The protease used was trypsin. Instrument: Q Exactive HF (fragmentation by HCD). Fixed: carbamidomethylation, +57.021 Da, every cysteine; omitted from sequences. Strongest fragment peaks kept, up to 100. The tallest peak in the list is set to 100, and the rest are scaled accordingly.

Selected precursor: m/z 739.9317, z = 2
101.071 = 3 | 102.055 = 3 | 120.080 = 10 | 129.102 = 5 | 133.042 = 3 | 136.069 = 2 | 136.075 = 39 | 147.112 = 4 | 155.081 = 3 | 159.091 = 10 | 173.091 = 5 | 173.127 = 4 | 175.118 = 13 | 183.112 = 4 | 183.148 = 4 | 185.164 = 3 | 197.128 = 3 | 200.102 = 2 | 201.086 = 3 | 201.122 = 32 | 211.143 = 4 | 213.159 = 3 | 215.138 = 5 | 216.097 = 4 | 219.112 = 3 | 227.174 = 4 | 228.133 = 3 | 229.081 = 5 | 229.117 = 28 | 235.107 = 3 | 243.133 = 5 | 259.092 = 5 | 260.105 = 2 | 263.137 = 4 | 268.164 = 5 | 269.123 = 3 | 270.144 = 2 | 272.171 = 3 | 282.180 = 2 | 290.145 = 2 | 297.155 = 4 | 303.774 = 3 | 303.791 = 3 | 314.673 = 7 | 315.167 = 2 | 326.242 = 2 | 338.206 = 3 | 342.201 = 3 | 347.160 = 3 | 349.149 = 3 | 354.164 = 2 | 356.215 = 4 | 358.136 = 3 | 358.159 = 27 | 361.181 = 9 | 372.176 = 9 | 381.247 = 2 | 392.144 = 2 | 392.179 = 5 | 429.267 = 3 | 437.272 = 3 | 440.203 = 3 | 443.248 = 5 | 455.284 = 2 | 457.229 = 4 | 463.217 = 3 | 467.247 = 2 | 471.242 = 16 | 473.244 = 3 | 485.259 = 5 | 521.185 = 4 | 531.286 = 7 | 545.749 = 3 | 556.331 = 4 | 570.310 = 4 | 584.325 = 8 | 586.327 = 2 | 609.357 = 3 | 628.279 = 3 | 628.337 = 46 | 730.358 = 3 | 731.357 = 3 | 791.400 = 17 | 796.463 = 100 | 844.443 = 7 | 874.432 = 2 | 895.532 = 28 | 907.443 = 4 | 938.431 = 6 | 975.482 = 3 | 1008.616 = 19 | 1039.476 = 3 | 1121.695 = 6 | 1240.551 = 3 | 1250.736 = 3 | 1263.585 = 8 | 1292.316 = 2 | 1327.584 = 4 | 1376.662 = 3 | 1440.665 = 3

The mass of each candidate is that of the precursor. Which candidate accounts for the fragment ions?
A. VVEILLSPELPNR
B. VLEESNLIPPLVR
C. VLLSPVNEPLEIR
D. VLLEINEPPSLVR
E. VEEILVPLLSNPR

E - VEEILVPLLSNPR.

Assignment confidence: very high
Ions assigned: E immonium 102.055, y1+ 175.118, internal PL-CO 183.148, internal LV-CO 185.164, internal VP 197.128, a2+ 201.122, internal PL 211.143, internal LV 213.159, internal EI-CO 215.138, internal IL 227.174, b2+ 229.117, internal EI 243.133, internal EE 259.092, y2+ 272.171, internal LSN-H2O 297.155, internal LSN 315.167, internal ILV 326.242, internal EIL-H2O 338.206, internal EEI-H2O 354.164, internal EIL 356.215, b3+ 358.159, internal EEI 372.176, a4+ 443.248, internal EILV 455.284, b4+ 471.242, y4+ 473.244, internal EEIL 485.259, a5+ 556.331, b5+ 584.325, y5+ 586.327, y7+ 796.463, y8+ 895.532, y9+ 1008.616, y10+ 1121.695, y11+ 1250.736